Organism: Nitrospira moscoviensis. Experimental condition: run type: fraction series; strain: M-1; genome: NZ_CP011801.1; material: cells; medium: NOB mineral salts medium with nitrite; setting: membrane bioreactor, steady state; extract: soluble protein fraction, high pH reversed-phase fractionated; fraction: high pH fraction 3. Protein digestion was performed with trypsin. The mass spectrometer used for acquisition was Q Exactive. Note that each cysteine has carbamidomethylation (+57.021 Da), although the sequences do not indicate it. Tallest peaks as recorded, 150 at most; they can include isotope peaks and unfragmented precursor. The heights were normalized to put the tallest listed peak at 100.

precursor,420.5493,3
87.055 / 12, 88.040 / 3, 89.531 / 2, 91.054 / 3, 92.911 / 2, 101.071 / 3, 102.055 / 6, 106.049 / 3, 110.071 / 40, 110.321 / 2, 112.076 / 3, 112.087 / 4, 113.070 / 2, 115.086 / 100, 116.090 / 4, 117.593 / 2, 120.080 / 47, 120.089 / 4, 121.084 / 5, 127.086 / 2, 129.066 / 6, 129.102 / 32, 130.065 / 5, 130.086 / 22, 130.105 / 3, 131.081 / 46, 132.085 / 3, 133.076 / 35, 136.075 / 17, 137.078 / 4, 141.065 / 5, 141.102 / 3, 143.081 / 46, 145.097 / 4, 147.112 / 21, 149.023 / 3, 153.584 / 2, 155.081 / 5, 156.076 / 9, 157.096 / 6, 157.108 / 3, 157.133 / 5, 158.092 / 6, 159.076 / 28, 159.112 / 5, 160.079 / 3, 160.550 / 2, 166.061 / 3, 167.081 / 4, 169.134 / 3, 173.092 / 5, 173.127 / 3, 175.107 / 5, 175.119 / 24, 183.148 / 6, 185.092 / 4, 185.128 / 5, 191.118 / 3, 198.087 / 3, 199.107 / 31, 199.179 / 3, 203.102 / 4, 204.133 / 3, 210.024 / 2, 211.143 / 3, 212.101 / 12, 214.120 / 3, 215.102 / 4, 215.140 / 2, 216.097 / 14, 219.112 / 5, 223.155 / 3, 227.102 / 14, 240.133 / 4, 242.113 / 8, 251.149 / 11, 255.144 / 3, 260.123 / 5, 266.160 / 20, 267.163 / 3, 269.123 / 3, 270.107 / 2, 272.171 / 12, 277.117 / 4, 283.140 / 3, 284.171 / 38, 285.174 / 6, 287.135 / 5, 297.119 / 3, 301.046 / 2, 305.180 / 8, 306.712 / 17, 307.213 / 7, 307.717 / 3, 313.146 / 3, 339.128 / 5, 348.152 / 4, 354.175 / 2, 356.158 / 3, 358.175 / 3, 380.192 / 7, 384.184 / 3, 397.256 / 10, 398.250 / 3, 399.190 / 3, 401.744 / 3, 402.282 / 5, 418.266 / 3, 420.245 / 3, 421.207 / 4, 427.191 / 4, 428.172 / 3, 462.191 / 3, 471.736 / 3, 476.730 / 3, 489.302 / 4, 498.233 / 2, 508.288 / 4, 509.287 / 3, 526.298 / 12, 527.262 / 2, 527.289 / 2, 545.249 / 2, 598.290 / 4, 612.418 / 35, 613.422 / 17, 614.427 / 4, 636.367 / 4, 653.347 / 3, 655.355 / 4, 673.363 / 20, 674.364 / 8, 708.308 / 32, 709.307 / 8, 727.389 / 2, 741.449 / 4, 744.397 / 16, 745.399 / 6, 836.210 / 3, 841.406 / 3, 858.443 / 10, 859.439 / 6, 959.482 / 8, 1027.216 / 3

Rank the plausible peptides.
{"AASATNAFEIHK": 0.99}

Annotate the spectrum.
147.11 (y1), 284.17 (y2), 397.26 (y3), 526.30 (y4), 673.36 (y5), 744.40 (y6), 858.44 (y7), 959.48 (y8), 143.08 (b2), 129.10 (y1-18), 130.09 (y1-17), 266.16 (y2-18), 508.29 (y4-18), 655.36 (y5-18), 841.41 (y7-17), 471.74 (y8-17^2), 212.10 (b3-18), 283.14 (b4-18), 384.18 (b5-18), 498.23 (b6-18), 115.09 (a2), 242.11 (internal-SAT-18), 260.12 (internal-SAT), 269.12 (internal-ATN-18), 287.14 (internal-ATN), 348.15 (internal-AFE), 380.19 (internal-EIH), 527.26 (internal-FEIH), 87.06 (imm N), 102.06 (imm E), 110.07 (imm H), 120.08 (imm F), 116.09 (a2 M+1), 121.08 (imm F M+1), 130.11 (y1-18 M+1), 267.16 (y2-18 M+1), 285.17 (y2 M+1), 674.36 (y5 M+1), 745.40 (y6 M+1), 859.44 (y7 M+1)